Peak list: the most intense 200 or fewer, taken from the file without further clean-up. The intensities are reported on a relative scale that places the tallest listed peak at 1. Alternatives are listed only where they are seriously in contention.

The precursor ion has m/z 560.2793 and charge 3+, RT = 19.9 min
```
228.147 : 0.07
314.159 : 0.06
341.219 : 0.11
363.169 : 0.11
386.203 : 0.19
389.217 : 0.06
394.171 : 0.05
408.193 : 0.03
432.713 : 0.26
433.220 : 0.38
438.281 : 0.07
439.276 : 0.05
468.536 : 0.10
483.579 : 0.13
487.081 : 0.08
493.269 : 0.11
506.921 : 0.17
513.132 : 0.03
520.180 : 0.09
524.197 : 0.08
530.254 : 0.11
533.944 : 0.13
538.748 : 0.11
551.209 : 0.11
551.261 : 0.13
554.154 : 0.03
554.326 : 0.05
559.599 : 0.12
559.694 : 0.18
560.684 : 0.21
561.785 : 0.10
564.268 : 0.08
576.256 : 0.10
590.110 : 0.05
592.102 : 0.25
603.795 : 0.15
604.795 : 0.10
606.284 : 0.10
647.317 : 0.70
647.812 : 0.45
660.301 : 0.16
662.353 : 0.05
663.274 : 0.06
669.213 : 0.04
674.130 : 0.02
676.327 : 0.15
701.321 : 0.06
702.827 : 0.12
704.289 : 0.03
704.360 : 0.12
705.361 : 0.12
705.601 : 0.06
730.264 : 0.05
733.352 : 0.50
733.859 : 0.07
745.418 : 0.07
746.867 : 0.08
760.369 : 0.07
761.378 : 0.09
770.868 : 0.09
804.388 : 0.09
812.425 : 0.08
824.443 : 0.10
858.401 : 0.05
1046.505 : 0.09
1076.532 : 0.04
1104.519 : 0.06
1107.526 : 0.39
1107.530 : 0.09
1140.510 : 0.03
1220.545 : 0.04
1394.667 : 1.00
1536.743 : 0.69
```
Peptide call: AAAATSVGADGFERAER [confident]
Modified residues: none
Chemical formula: C69H111N23O26
Monoisotopic mass: 1677.8071 Da
Intensity explained: 45%
Taxon: Brucella abortus
Fragment annotation:
432.713 y7^2+
1107.526 y10
603.795 y11^2+
647.317 y12^2+
1394.667 y13
733.352 y14^2+
1536.743 y15
804.388 y16^2+
386.203 b5
760.369 y15-NH3^2+
228.147 int. RA
433.220 int. FER
733.859 y14^2+ M+1

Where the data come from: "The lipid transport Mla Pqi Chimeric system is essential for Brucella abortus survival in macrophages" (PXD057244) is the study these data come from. The sample derives from Brucella abortus. The sample: material: cell lysate; extract: Strep-tag affinity pull-down of MpcA (MagStrep XT beads). Digestion was done with trypsin. The mass spectrometer used for acquisition was timsTOF Pro.